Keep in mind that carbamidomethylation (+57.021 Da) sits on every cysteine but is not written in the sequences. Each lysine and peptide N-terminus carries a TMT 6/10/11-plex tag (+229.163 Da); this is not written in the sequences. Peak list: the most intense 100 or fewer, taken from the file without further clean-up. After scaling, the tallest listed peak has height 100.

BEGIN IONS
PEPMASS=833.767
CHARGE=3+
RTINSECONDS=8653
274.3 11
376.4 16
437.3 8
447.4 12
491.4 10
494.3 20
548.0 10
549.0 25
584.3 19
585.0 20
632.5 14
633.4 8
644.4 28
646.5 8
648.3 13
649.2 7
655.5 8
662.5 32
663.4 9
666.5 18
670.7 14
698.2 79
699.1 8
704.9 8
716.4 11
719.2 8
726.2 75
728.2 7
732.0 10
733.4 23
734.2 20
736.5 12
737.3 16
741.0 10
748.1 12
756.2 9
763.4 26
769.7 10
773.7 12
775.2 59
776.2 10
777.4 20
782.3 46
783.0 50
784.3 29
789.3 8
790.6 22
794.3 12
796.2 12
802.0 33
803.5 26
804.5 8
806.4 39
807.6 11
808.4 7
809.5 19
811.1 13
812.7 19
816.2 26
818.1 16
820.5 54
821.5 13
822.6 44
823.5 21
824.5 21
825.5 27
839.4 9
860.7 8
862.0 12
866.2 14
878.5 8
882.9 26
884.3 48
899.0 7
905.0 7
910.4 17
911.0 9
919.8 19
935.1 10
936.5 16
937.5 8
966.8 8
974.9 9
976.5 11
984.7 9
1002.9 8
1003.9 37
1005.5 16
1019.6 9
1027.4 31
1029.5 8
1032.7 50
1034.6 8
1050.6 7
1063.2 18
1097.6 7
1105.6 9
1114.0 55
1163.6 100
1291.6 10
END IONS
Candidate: AVMNSQQGIEYILSNQGYVR (very high)
Modified residues: only the fixed ones
Molecular formula: C106[13C]4H176N29[15N]O34S
Matched intensity: 27%
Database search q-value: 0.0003
Source protein: Inverted formin-2 (Inf2, Q0GNC1)
Order not fixed by the main ion series: A1-V2, M3-S5, Q7-G8, I9-E10, L13-S14, N15-Q16
Labelled peaks: y2 at 274.3; y3 at 437.3; y4 at 494.3; b10^2 at 644.4; b11^2 at 726.2; y12^2 at 728.2; y6 at 736.5; b12^2 at 782.3; y14^2 at 820.5; y15^2 at 884.3; y8 at 936.5; y8 M+1 at 937.5; b16^2 at 1003.9; y18^2 at 1050.6; b18^2 at 1114.0; b19^2 at 1163.6

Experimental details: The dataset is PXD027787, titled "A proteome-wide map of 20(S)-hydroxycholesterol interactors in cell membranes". The analysed material came from Mus musculus. Biotinylated probe pulldowns from NIH3T3 cell lysates; on-bead reduction, alkylation and trypsin digestion; C18 stage-tip desalting; TMT6/TMT10 labelling or label-free; Orbitrap Eclipse with real-time search and Q Exactive HF. Sample conditions: strain: NIH3T3; material: cell lysate; extract: biotinylated 20(S)-hydroxycholesterol probe pulldown; method: TMT6plex labelling, real-time search. Cleaved with trypsin. Fragmentation type: CID. Fragment m/z values are accurate only to about 0.5.